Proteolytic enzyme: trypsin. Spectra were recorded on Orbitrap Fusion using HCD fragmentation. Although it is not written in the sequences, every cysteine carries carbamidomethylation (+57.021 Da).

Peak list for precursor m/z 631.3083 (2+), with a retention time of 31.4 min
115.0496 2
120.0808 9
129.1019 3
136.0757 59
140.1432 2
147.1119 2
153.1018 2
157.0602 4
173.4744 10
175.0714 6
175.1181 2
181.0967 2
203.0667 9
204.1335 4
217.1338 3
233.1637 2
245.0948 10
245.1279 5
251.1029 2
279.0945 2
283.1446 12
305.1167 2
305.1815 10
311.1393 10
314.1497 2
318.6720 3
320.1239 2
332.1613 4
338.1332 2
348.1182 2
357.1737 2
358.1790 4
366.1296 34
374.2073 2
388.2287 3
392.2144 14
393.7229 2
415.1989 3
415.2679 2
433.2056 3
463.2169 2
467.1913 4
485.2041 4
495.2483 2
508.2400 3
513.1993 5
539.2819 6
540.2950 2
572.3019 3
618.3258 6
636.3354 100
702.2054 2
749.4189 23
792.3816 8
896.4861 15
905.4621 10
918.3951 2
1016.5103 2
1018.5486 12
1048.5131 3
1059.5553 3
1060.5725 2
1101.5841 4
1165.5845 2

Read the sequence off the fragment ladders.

The precursor ion at m/z 631.3083 carries charge 2+, so its neutral mass is 1260.602 Da.

Start at 19.018 (water plus a proton) and follow the y series from the C-terminus:
y1 147.1119: +128.0941 = K
y2 204.1335: +57.0216 = G
y3 305.1815: +101.0480 = T
y4 392.2144: +87.0329 = S
y5 539.2819: +147.0675 = F
y6 636.3354: +97.0535 = P
y7 749.4189: +113.0835 = L/I
y8 896.4861: +147.0672 = F
y9 1059.5553: +163.0692 = Y
Whole peptide (MH+) minus the last y ion: 202.05 = a gap that fits D + S (order open)

In the b series, reading runs from the N-terminus and begins at a proton (1.007):
b2 203.0667: +202.0594 = a gap that fits A + M, or D + S (order open)
b3 366.1296: +163.0629 = Y
b4 513.1993: +147.0697 = F

Putting the steps together: (202.0594 Da)YFLPFSTGK. This is not a full sequence. L = Leu or Ile.

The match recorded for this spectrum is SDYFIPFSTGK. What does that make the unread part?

202.0594: SD, 202.059 by calculation
Calculated mass 1260.603 Da; observed 1260.602 Da.

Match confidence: very high
Annotated peaks: y6 (636.34) | Imm-Y (136.08) | b3 (366.13) | y7 (749.42) | y8 (896.49) | y4 (392.21) | int YF-CO (283.14) | y3 (305.18) | int YF (311.14) | b2 (203.07) | Imm-F (120.08) | a2 (175.07) | y6-H2O (618.33) | y5 (539.28) | b4 (513.20) | int PF (245.13) | a4 (485.20) | int PFS (332.16) | y2 (204.13) | y9 (1059.56) | int PF-CO (217.13) | y1-H2O (129.10) | y6²⁺ (318.67) | int PFST (433.21) | y1 (147.11) | b3-H2O (348.12) | int PFS-H2O (314.15) | a3 (338.13) | y4-H2O (374.21)